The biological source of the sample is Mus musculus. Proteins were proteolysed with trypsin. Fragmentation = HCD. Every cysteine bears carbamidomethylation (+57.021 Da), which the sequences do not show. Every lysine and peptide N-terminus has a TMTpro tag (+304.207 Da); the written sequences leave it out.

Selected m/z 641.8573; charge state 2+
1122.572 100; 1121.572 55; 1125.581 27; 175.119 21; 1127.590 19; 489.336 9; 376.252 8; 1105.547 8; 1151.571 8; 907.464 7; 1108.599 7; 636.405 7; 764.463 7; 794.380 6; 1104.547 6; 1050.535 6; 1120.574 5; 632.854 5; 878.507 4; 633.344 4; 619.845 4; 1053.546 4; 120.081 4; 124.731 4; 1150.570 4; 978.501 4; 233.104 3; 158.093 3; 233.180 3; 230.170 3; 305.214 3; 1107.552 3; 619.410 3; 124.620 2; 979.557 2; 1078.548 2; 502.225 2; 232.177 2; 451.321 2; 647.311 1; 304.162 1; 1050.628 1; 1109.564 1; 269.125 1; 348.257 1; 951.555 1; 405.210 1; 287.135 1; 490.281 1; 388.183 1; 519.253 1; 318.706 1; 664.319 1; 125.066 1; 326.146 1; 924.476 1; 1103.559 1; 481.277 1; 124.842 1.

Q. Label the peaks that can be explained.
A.
* 175.119 = y1 +R
* 304.162 = y2 +E
* 405.210 = y3 +T
* 519.253 = y4 +N
* 647.311 = y5 +Q
* 794.380 = y6 +F
* 907.464 = y7 +L
* 376.252 = b1 +A
* 489.336 = b2 +L
* 636.405 = b3 +F
* 764.463 = b4 +Q
* 878.507 = b5 +N
* 979.557 = b6 +T
* 1108.599 = b7 +E
* 158.093 = y1-NH3
* 287.135 = y2-NH3
* 388.183 = y3-NH3
* 502.225 = y4-NH3
* 348.257 = a1
* 951.555 = a6
* 632.854 = precursor-H2O++
* 633.344 = precursor-NH3++
* 120.081 = imm. F
* 305.214 = whole tag

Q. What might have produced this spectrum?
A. ALFQNTER 99%

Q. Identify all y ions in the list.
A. y1, y2, y3, y4, y5, y6 and y7.